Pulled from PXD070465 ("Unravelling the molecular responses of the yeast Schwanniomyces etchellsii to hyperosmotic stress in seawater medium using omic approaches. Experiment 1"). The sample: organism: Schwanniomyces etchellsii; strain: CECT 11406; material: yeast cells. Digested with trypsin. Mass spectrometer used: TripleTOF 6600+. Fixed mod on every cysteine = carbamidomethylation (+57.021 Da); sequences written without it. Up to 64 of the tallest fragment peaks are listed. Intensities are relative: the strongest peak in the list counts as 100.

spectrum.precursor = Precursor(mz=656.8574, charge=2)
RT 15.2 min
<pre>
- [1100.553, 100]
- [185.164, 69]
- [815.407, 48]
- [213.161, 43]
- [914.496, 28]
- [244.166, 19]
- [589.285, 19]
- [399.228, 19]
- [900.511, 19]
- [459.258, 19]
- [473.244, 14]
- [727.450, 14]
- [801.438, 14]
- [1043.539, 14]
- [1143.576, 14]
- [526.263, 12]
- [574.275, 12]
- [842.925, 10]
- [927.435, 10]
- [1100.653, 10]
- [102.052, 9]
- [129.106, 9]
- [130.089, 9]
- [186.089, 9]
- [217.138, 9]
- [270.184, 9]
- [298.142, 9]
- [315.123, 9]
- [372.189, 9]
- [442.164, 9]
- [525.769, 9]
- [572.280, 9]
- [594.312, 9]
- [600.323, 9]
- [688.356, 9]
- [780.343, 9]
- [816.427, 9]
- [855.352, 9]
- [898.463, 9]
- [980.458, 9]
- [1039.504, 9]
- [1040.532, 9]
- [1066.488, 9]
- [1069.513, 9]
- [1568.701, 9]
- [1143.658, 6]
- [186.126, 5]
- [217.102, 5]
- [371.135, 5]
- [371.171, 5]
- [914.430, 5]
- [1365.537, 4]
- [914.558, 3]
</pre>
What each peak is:
| m/z | ion |
|---|---|
| 1100.553 | y10 |
| 185.164 | a2 |
| 213.161 | b2 |
| 914.496 | y8 |
| 244.166 | y2 |
| 399.228 | b4 |
| 459.258 | y4 |
| 1043.539 | y9 |
| 574.275 | y5 |
| 270.184 | b3 |
| 600.323 | y11^2+ |
Likeliest peptide: LVGEVQLDSQPK
Probability: 99%
Modifications: none
Cleavages seen: 7 of 11
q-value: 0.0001